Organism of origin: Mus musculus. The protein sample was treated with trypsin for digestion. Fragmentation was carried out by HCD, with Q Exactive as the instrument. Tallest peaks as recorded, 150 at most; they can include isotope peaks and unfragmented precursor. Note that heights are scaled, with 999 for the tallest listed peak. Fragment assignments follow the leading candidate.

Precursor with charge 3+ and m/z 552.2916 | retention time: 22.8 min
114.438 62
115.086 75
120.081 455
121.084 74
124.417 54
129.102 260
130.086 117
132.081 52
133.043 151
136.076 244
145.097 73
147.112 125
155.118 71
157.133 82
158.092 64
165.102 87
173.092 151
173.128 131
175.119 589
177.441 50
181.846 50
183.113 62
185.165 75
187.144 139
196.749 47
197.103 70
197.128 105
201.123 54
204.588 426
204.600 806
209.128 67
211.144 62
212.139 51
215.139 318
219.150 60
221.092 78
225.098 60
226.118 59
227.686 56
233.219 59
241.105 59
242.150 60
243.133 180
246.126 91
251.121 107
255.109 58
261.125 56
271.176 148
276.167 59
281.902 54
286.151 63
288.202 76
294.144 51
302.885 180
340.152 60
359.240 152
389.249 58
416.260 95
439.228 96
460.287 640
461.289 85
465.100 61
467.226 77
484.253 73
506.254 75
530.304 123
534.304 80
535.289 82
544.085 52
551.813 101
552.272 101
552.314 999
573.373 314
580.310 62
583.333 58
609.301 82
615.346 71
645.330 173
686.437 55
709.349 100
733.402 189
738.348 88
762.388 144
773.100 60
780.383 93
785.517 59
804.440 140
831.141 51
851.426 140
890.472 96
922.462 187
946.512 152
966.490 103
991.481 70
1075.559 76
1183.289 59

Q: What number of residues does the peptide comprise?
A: 15 residues long.

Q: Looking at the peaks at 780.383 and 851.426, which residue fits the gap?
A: Observed 71.043, residue mass 71.037, matched to alanine (A).

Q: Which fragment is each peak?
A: 133.04 (imm. C(cam)), 158.09 (y1-NH3), 175.12 (y1), 215.14 (a2), 243.13 (b2), 271.18 (y2-NH3), 288.20 (y2), 359.24 (y3), 460.29 (y4), 461.29 (y4 iso1), 467.23 (Q[Deamidated]ISH internal), 552.31 (a5), 573.37 (y5), 580.31 (b5), 709.35 (b6), 733.40 (y6), 780.38 (b7), 804.44 (y7), 851.43 (b8), 922.46 (b9), 946.51 (y9), 1075.56 (y10)

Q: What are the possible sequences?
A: LQ[Deamidated]ISHEAAAC[Carbamidomethyl]ITALR
How sure: near certain

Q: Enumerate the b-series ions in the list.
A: b2, b5, b6, b7, b8 and b9.

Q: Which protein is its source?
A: ATP-dependent RNA helicase A (Dhx9, E9QNN1), residues 1093 to 1107.

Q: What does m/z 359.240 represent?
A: Peak at m/z 359.240, assigned y3: the last 3 residues (ALR), charge 1+.